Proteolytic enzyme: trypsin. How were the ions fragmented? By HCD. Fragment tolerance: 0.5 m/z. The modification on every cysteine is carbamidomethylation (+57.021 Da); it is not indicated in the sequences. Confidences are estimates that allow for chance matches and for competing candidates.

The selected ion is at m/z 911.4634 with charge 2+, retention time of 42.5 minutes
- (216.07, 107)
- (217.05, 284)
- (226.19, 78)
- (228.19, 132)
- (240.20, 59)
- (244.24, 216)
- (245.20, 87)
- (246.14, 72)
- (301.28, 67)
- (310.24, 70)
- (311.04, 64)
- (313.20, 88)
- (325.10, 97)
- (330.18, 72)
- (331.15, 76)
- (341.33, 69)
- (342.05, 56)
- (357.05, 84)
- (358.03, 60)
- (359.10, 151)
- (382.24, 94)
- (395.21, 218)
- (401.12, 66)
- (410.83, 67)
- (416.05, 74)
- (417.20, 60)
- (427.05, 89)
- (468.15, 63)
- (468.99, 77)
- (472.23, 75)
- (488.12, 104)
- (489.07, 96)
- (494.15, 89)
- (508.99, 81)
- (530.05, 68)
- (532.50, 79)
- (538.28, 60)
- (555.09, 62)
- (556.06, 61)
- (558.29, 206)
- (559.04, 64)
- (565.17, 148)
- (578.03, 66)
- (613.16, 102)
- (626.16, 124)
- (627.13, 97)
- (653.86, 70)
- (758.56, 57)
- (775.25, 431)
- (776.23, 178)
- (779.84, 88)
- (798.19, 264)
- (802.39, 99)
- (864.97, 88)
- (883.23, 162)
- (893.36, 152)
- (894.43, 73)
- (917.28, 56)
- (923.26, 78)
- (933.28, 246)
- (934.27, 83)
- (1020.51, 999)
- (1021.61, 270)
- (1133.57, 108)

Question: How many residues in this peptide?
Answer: 17 residues long.

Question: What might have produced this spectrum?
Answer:
* MLNESNISGTPLAVGYR: almost certain, 99%

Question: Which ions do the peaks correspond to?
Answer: y3 395.21, y4 494.15, y5 565.17, y7 775.25, y9 933.28, y10 1020.51, y11 1133.57, b3 359.10, b4 488.12, b7 802.39, b3-NH3 342.05, a2 217.05, a3 331.15, b5-NH3 or y11-H2O(2+) 558.29, y7+i 776.23, y9+i 934.27, y10+i 1021.61

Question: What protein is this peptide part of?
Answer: Uncharacterized protein YfkD (yfkD, O34579), residues 80 to 96.

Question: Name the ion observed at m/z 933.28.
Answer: At m/z 933.28 the ion is y9, which denotes the last 9 residues (GTPLAVGYR), charge 1+.

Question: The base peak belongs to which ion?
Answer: m/z: 1020.51 | Ion: y10 | Description: the last 10 residues (SGTPLAVGYR), charge 1+

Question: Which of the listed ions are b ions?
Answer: b3, b4 and b7.